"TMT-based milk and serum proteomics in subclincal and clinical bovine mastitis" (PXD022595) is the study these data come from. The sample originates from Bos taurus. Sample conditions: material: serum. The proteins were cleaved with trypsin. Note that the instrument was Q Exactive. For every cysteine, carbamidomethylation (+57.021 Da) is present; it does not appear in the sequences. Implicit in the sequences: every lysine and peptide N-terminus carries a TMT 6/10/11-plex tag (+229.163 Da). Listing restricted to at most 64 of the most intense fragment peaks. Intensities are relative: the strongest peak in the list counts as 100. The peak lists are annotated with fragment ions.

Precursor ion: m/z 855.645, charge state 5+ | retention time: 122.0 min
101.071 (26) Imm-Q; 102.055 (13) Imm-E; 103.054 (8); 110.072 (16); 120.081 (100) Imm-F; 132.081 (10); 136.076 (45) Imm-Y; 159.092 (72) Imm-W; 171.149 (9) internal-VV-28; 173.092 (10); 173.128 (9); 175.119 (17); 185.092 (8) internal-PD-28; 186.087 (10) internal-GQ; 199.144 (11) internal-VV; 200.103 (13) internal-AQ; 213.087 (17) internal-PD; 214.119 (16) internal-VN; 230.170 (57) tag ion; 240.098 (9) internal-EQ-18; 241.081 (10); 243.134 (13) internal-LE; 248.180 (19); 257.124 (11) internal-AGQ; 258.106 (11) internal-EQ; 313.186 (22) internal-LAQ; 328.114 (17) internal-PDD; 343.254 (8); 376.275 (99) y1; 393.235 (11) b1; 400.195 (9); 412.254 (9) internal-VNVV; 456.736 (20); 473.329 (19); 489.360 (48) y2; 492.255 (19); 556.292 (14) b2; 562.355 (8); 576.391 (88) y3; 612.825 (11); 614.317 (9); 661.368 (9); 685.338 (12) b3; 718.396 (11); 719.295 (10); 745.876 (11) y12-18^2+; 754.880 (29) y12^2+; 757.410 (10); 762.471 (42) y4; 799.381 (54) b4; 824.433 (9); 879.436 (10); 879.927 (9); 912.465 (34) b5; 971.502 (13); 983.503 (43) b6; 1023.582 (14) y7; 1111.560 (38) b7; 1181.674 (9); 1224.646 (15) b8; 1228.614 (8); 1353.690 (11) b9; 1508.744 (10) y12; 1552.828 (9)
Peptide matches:
1) YYENLAQLEEQFEAGQVNVVVIPDDGTGGFWSLK, 0.90
Modified residues: only the fixed ones; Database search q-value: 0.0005; Neutral mass: 4273.189 Da; Stretches of unproven order: E10-I22, P23-T27, G28-F30